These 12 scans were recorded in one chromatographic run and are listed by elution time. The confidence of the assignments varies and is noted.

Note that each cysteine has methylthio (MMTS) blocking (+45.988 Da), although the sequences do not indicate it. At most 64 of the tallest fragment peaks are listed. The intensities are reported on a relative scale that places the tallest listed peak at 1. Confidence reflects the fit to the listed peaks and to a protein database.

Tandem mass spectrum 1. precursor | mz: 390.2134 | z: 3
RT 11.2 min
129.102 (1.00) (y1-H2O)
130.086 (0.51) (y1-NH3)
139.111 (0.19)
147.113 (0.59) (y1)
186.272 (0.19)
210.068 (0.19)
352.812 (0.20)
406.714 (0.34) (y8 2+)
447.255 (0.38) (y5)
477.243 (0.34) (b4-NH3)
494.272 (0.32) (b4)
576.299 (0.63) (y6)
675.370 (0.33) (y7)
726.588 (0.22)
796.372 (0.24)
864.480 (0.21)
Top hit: KVEHVESGGVK
Confidence: high, 95%

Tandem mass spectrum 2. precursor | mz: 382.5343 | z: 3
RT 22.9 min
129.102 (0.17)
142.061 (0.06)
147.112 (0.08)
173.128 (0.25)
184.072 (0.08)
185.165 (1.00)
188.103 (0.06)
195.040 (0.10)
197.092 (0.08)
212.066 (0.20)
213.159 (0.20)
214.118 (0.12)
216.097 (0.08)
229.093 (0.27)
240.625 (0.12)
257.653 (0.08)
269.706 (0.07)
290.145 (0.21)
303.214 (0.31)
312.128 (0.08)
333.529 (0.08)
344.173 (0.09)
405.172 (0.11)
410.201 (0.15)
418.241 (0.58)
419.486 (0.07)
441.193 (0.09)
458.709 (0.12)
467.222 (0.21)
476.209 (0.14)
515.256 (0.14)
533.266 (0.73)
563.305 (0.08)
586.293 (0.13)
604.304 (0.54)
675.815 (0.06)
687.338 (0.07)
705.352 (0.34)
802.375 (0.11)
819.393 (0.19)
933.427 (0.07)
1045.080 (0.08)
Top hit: not identified

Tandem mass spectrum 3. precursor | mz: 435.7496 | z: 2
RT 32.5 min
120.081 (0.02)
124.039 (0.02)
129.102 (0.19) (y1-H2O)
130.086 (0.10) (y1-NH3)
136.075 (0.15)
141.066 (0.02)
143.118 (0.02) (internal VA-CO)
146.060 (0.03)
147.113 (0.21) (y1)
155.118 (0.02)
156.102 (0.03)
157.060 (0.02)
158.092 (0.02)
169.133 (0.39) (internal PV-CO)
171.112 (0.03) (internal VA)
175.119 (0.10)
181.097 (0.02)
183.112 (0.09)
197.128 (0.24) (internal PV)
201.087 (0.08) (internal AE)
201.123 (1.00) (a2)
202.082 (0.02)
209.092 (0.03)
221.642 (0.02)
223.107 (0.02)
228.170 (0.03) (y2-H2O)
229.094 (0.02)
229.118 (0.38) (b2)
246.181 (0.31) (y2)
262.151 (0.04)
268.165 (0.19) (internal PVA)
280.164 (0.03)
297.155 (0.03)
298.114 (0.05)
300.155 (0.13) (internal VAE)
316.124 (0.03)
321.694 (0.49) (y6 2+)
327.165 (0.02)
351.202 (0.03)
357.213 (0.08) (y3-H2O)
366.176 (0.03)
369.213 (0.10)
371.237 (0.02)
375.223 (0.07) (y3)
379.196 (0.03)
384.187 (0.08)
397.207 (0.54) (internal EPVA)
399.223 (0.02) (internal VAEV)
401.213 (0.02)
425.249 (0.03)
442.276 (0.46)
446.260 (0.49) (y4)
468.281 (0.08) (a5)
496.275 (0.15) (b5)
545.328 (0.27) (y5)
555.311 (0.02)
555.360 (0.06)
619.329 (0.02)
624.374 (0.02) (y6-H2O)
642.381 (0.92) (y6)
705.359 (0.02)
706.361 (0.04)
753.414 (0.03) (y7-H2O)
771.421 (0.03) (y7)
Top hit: VEPVAEVK
Confidence: very high, 99%

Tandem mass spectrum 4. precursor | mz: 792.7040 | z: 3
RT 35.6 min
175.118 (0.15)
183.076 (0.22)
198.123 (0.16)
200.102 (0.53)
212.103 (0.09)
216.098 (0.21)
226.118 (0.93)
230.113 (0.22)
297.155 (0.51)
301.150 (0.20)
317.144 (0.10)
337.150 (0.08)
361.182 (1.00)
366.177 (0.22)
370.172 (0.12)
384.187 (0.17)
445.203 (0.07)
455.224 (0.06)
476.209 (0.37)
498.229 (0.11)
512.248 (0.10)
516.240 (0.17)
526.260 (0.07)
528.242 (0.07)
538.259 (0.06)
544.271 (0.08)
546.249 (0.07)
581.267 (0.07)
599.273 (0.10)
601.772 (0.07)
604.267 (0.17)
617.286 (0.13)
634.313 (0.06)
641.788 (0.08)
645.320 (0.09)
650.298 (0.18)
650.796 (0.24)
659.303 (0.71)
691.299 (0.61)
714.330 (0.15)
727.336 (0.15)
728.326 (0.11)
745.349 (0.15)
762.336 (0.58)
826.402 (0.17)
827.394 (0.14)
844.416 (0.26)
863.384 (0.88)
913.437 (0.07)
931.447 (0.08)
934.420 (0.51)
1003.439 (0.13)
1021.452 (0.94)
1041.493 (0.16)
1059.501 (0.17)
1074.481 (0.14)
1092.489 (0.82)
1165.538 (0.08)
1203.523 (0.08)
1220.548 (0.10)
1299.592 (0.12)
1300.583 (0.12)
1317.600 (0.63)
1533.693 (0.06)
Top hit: none found

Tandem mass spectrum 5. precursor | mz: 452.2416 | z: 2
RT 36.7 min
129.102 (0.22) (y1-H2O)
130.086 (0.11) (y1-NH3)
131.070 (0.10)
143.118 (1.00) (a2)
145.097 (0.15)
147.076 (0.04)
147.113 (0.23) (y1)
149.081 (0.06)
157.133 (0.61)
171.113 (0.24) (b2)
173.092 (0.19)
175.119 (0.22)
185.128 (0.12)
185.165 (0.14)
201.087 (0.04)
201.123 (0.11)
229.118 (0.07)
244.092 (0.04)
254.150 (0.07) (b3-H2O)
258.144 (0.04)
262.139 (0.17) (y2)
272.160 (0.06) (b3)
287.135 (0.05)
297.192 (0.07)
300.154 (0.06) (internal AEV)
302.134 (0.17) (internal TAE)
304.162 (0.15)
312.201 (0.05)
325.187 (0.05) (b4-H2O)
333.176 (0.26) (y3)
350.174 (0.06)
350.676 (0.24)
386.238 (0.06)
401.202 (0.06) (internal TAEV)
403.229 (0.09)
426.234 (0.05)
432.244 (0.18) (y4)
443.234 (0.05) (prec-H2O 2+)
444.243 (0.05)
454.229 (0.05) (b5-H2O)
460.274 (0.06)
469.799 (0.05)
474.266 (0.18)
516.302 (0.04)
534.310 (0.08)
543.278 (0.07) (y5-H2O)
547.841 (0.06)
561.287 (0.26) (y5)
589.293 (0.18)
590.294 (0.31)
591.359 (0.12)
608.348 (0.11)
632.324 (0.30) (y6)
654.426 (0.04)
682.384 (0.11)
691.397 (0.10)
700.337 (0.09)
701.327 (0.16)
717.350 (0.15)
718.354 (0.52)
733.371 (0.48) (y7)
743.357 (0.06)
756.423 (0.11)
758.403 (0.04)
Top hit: GLTAEVADK
Confidence: very high, 99%

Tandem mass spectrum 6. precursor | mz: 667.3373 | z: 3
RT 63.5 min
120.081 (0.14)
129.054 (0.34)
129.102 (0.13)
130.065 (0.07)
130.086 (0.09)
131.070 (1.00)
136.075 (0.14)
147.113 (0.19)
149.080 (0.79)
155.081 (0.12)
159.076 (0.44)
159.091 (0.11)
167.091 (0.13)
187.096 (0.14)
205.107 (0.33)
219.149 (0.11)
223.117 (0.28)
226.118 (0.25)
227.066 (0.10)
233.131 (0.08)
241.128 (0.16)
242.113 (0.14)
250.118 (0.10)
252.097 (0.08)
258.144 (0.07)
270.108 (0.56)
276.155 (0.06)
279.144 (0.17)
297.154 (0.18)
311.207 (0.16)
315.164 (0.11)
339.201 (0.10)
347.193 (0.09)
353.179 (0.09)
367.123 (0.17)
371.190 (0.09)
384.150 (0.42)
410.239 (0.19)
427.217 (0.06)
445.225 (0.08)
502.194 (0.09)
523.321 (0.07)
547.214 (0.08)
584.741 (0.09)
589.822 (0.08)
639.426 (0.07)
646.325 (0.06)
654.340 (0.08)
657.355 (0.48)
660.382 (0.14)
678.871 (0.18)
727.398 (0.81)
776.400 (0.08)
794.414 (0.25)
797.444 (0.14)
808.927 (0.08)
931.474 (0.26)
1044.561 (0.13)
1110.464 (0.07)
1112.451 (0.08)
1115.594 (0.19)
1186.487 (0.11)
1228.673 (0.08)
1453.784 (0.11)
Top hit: unassigned

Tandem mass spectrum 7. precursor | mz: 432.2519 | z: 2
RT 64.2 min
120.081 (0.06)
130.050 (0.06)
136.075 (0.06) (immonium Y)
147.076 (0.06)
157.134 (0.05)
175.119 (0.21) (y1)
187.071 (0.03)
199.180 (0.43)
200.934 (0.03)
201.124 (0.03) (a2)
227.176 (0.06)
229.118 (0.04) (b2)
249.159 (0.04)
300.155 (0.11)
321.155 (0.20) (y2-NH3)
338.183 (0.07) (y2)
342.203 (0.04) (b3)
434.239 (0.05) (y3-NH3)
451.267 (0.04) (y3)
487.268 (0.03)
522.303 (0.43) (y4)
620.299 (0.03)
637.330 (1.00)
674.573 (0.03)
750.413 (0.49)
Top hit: EVLALYR
Confidence: high, 85%
Lower-ranked matches: another sequence or form, very low, 15%

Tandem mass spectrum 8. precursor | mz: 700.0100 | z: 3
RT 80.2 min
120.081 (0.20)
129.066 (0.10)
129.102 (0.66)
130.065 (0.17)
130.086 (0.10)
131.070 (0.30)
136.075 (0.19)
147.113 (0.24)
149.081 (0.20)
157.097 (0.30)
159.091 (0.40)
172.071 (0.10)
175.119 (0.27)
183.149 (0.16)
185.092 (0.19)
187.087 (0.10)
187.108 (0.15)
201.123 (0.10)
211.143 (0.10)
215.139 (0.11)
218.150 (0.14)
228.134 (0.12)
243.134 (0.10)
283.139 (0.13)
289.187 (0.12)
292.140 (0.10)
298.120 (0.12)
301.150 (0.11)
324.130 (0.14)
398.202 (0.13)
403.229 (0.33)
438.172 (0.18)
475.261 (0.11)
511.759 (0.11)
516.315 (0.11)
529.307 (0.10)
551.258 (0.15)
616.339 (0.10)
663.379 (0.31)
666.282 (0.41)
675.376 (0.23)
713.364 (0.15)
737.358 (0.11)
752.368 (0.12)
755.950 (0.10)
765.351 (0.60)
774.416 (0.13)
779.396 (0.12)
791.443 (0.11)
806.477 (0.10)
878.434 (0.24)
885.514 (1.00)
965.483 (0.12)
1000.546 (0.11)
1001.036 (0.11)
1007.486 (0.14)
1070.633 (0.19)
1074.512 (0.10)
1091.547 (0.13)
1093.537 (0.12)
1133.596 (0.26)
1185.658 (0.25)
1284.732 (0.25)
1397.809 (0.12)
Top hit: none found

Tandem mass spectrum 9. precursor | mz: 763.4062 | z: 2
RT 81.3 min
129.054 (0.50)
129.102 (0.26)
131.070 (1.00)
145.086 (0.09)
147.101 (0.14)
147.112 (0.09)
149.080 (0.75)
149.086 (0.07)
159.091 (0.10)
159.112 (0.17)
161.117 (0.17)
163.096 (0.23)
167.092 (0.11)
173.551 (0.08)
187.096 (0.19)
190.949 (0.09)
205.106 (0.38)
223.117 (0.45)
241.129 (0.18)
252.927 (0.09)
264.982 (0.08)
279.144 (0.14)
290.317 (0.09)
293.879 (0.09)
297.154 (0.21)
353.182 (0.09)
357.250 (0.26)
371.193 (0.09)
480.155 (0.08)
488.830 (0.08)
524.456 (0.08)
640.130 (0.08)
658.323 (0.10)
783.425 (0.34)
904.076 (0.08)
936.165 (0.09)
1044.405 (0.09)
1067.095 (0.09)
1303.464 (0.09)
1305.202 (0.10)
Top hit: no reliable match

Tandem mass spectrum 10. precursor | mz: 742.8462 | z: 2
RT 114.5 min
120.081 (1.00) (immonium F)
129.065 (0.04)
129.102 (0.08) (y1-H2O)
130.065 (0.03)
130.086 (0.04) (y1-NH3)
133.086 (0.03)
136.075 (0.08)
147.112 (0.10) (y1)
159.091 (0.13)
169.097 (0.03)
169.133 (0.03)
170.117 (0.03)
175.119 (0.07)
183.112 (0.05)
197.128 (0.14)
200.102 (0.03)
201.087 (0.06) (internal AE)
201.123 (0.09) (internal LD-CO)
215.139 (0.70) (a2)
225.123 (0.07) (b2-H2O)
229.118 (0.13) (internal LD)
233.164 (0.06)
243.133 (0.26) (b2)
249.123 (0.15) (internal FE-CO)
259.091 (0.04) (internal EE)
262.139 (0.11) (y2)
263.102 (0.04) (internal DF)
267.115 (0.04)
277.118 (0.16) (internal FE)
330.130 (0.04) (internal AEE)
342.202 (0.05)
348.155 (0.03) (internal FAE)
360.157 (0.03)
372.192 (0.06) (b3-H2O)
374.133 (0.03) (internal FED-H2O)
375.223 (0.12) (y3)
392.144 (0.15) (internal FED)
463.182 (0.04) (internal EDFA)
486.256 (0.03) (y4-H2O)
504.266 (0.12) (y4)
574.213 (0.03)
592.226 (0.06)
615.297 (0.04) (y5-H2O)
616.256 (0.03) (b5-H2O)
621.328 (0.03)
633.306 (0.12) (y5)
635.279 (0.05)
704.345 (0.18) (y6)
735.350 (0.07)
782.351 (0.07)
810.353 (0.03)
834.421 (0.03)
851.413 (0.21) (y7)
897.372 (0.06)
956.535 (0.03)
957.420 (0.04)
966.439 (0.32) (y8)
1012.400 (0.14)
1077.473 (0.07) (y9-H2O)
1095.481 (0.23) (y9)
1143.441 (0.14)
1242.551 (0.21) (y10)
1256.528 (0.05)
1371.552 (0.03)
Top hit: ELFEDFAEELDK
Confidence: high, 90%

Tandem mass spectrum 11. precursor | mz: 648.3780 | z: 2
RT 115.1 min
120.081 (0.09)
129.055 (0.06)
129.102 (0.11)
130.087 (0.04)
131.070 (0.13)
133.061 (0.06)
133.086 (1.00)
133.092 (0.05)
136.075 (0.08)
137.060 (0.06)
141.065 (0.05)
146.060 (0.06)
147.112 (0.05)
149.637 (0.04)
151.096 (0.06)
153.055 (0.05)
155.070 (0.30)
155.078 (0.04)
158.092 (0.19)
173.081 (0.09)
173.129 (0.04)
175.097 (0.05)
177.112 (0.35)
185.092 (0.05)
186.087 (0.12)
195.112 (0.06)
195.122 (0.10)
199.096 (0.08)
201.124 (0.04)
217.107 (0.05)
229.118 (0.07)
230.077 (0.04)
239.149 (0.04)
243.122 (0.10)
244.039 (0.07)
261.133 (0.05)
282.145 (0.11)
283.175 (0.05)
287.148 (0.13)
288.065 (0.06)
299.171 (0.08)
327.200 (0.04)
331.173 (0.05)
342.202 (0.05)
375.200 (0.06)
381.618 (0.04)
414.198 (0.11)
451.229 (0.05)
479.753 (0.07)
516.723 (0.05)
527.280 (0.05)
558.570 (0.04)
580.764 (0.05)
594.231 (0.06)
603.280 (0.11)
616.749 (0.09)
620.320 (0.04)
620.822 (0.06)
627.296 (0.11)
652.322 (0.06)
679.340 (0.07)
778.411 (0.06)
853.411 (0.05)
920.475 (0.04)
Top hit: none found

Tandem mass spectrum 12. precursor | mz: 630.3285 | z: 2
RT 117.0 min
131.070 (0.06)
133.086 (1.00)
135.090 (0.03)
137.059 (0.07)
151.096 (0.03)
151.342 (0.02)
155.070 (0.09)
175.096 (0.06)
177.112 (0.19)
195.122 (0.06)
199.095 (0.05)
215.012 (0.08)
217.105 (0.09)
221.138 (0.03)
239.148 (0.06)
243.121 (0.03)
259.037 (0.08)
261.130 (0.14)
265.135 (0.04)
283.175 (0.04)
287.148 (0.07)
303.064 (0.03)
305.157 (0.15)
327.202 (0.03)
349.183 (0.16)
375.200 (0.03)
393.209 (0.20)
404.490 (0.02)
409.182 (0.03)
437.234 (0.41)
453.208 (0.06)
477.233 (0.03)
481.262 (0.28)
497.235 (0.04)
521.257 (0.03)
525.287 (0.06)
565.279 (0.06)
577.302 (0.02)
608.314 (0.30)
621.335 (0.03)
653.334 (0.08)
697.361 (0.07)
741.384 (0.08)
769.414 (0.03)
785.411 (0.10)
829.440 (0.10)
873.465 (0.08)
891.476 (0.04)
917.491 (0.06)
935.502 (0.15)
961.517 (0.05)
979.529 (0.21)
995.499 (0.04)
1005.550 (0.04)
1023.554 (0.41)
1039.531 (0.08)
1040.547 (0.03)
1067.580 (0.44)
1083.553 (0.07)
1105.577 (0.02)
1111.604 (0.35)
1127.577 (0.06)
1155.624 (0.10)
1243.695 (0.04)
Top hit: no peptide assigned

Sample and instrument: The sample was sourced from Marchantia polymorpha. The enzyme used for digestion was trypsin. Instrument: Orbitrap Exploris 480; fragmentation: HCD.